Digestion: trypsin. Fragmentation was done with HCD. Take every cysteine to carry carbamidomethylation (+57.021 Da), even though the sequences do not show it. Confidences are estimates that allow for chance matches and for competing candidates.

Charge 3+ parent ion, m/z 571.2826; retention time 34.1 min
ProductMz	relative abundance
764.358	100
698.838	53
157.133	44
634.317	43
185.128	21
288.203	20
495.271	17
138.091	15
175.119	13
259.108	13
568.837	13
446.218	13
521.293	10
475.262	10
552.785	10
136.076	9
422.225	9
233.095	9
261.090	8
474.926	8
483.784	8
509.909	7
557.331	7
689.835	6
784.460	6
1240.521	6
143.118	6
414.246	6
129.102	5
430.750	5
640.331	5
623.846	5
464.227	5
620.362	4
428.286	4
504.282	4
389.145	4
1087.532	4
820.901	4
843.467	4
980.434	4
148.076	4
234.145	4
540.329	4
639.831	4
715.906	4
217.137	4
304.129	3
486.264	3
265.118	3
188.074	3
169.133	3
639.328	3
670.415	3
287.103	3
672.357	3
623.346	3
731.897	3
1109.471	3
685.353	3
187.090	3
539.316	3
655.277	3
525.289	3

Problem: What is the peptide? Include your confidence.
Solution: ALMEYDESLRSELR (confident, 99%)

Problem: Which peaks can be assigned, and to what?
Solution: y1 at 175.119, y2 at 288.203, y4 at 504.282, y7 2+ at 430.750, y8 2+ at 495.271, y9 2+ at 552.785, y10 2+ at 634.317, y11 2+ at 698.838, y12 2+ at 764.358, y12 3+ at 509.909, y13 2+ at 820.901, b2 at 185.128, y4-H2O at 486.264, y7-NH3 at 843.467, y9-NH3 at 1087.532, y11-H2O 2+ at 689.835, a2 at 157.133, internal ME-CO at 233.095, internal ME at 261.090, Imm-Y at 136.076